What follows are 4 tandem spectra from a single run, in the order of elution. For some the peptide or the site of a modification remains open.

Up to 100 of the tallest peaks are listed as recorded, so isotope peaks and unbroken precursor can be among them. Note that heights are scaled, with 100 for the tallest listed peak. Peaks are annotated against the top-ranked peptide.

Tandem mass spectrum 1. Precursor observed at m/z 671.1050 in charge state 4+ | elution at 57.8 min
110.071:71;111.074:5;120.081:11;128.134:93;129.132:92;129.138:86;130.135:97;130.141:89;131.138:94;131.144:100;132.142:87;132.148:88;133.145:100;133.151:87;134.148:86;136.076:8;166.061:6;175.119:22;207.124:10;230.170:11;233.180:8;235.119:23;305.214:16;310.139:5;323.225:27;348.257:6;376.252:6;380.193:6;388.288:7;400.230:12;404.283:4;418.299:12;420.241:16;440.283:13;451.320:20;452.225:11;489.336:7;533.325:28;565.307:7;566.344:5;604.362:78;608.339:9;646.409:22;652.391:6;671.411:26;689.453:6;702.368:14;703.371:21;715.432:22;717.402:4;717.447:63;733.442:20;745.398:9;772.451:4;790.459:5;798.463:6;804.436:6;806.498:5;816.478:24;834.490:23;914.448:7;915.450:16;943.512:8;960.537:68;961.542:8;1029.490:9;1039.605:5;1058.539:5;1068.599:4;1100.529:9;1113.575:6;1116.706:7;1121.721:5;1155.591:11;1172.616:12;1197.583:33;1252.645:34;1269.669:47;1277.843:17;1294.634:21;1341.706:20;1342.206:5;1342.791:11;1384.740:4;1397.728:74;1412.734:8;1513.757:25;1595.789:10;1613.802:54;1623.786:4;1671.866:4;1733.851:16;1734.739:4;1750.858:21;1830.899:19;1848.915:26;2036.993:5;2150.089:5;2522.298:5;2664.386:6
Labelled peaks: 175.119: y1 +R | 400.230: y3 +PQ | 816.478: y6 +FLR | 960.537: y8 +SG | 1172.616: y10 +PD | 1269.669: y11 +P | 1397.728: y13 +GA | 1613.802: y15 +TN(deam) | 1750.858: y16 +H | 420.241: b1 +(tmtpro)-D | 533.325: b2 +L | 646.409: b3 +L | 733.442: b4 +S | 834.490: b5 +T | 1068.599: b7 +PH | 1341.706: b10 +TN(deam)G | 1412.734: b11 +A | 652.391: y5-NH3 | 943.512: y8-NH3 | 1058.539: y9-NH3 | 1155.591: y10-NH3 | 1252.645: y11-NH3 | 1595.789: y15-H2O | 1830.899: y17-NH3 | 915.450: y17-H2O²⁺ | 715.432: b4-H2O | 806.498: a5 | 1384.740: a11 | 207.124: PH-CO internal | 235.119: PH internal | 310.139: PPD internal | 110.071: immonium H | 120.081: immonium F | 305.214: tag ion | 128.134: reporter | 129.132: reporter | 129.138: reporter | 130.135: reporter | 130.141: reporter | 131.138: reporter | 131.144: reporter | 132.142: reporter | 132.148: reporter | 133.145: reporter | 133.151: reporter | 134.148: reporter | 111.074: immonium H M+1 | 961.542: y8 M+1
Proposed peptide: (tmtpro)-DLLSTPHTN(deam)GAPPDSGFLRPQR
Match confidence: very high
Mods: a TMTpro tag on the N-terminus and deamidation on N9 | Chemical formula: C111[13C]7H186N32[15N]2O37 | Backbone bonds with an ion: 15 of 21 | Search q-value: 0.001

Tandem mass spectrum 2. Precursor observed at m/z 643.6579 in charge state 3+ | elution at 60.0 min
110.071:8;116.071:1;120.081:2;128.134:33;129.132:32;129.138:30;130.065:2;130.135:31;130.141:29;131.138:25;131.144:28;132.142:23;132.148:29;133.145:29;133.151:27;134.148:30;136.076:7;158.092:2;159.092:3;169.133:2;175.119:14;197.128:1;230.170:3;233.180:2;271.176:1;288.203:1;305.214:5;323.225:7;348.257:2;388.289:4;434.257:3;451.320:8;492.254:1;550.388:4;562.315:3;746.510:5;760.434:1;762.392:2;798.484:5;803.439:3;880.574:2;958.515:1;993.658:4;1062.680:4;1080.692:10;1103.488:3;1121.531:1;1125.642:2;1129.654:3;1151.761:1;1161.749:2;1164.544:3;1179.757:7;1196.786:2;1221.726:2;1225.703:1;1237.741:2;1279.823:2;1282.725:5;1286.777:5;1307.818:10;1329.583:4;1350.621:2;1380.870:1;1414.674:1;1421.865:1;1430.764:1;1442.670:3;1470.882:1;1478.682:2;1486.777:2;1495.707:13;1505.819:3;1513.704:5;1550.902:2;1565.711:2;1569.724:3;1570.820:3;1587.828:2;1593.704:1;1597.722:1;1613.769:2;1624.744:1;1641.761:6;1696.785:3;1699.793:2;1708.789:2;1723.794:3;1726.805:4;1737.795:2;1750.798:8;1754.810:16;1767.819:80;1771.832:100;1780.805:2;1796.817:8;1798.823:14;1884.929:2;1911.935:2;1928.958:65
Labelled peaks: no assignments
Proposed peptide: none found

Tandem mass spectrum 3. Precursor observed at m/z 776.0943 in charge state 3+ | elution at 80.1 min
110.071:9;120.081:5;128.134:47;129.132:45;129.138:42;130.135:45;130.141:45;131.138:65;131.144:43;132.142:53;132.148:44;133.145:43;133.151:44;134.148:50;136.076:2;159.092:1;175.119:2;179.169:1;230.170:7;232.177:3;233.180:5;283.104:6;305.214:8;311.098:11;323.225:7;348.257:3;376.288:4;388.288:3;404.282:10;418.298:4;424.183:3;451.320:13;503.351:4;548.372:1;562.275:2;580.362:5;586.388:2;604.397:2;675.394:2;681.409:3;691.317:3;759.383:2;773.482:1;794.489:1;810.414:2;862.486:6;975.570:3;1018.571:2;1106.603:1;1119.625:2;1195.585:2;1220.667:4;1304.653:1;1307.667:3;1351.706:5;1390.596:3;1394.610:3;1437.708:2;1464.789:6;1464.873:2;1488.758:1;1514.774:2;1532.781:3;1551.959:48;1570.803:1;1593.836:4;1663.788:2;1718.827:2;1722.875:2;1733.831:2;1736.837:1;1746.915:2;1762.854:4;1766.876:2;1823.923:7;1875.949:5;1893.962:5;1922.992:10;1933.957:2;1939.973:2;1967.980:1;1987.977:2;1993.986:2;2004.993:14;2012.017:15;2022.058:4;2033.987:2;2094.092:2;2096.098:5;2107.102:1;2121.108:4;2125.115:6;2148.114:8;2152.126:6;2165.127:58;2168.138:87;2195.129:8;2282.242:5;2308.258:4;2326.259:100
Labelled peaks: no assignments
Proposed peptide: none found

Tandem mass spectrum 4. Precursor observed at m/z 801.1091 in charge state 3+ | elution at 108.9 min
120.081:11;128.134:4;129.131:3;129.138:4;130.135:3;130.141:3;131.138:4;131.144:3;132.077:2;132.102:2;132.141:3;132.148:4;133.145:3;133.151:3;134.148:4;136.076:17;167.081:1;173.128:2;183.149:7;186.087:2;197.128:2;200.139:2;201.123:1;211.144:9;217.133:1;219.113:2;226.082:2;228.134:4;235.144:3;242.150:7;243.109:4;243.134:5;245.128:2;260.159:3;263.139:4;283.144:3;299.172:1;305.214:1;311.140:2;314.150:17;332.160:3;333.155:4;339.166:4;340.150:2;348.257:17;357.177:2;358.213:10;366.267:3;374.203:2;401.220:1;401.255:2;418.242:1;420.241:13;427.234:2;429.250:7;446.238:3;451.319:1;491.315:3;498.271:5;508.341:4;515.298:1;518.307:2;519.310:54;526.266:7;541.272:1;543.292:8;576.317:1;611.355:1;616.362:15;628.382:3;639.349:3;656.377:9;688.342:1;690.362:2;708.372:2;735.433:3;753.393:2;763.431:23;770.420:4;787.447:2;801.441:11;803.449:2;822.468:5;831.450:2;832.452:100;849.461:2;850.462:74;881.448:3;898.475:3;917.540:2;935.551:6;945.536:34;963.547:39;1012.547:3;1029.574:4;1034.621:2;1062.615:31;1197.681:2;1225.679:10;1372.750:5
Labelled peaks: 260.159: y2 +QL | 374.203: y3 +N | 1029.574: y9 | 420.241: b1 +(tmtpro)-D | 519.310: b2 +V | 616.362: b3 +P | 763.431: b4 +F | 850.462: b5 +S | 963.547: b6 +I | 1062.615: b7 +V | 1225.679: b8 +Y | 1372.750: b9 +F | 242.150: y2-H2O | 243.134: y2-NH3 | 357.177: y3-NH3 | 1012.547: y9-NH3 | 832.452: b5-H2O | 945.536: b6-H2O | 491.315: a2 | 735.433: a4 | 822.468: a5 | 935.551: a6 | 1034.621: a7 | 1197.681: a8 | 173.128: SI-CO internal | 183.149: PL-CO internal | 186.087: AN internal | 197.128: VP internal | 200.139: NL-CO internal | 201.123: SI internal | 211.144: PL internal | 217.133: PF-CO internal | 219.113: FA internal | 228.134: NL internal | 235.144: VY-CO internal | 243.109: NQ internal | 245.128: PF internal | 263.139: VY internal | 283.144: YF-CO internal | 299.172: ANL internal | 311.140: YF internal | 314.150: PFS-H2O internal | 332.160: PFS internal | 333.155: FAN internal | 358.213: FPL internal | 429.250: PLFA internal | 446.238: LFAN internal | 543.292: PLFAN internal | 656.377: PLFANL internal | 120.081: immonium F | 136.076: immonium Y | 305.214: tag ion | 128.134: reporter | 129.131: reporter | 129.138: reporter | 130.135: reporter | 130.141: reporter | 131.138: reporter | 131.144: reporter | 132.141: reporter | 132.148: reporter | 133.145: reporter | 133.151: reporter | 134.148: reporter
Proposed peptide: (tmtpro)-DVPFSIVYFPLFANLNQL
Match confidence: very high
Mods: a TMTpro tag on the N-terminus | Chemical formula: C111[13C]7H174N22[15N]2O29 | Backbone bonds with an ion: 11 of 17 | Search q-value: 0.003

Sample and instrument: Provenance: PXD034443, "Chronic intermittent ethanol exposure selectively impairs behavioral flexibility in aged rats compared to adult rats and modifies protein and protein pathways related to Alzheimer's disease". Sample origin: Rattus norvegicus. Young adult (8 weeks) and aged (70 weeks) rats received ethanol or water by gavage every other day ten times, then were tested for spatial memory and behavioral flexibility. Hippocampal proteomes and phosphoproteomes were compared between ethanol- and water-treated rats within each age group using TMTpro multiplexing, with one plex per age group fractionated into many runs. Proteins were cut into peptides with trypsin. Data were collected on Q Exactive HF.